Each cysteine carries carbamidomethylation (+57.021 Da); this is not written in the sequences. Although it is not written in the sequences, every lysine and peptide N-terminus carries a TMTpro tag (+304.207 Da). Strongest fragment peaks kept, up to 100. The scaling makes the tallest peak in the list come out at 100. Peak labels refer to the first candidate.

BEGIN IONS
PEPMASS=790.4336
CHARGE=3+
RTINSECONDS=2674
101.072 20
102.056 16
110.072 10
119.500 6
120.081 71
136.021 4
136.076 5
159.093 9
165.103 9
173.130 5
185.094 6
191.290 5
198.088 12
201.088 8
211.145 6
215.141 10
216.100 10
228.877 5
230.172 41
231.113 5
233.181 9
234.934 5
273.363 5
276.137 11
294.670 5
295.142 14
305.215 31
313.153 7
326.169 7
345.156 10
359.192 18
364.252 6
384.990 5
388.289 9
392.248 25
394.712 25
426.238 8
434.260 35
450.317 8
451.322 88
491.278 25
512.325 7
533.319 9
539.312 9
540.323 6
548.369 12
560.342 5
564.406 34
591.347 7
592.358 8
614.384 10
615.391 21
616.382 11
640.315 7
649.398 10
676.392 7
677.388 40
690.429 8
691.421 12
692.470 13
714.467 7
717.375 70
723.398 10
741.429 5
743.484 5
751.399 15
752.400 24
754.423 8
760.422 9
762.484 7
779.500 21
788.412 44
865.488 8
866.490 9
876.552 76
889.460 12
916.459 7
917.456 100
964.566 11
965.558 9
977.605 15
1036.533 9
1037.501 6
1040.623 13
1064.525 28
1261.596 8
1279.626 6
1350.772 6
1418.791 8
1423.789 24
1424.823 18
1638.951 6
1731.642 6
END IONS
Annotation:
451.322: y1
564.406: y2
692.470: y3
779.500: y4
876.552: y5
977.605: y6
434.260: b1
491.278: b2
717.375: b4
788.412: b5
917.456: b6
1064.525: b7
1279.626: b9
1261.596: b9-H2O
560.342: a3
760.422: a5
889.460: a6
1036.533: a7
185.094: int(PS)
198.088: int(QS-H2O)
201.088: int(EA)
215.141: int(LT)
216.100: int(QS)
276.137: int(FQ)
295.142: int(PSQ-H2O)
313.153: int(PSQ)
426.238: int(PSQI)
101.072: immonium Q
102.056: immonium E
120.081: immonium F
305.215: cleaved tag
Leading candidate: EGPEAEFQSLTPSQIK
Assignment confidence: 99%
Runners-up: none
Modifications: only the fixed ones; Elemental formula: C93[13C]14H171N21[15N]4O34; Matched intensity: 56%; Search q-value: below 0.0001; Protein's organism: Mus musculus; Measured neutral mass: 2368.279 Da

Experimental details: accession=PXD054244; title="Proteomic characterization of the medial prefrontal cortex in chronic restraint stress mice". Species sampled: Mus musculus. The sample: material: medial prefrontal cortex. Digestion of the proteins employed trypsin. The instrument in this experiment was Orbitrap Fusion Lumos.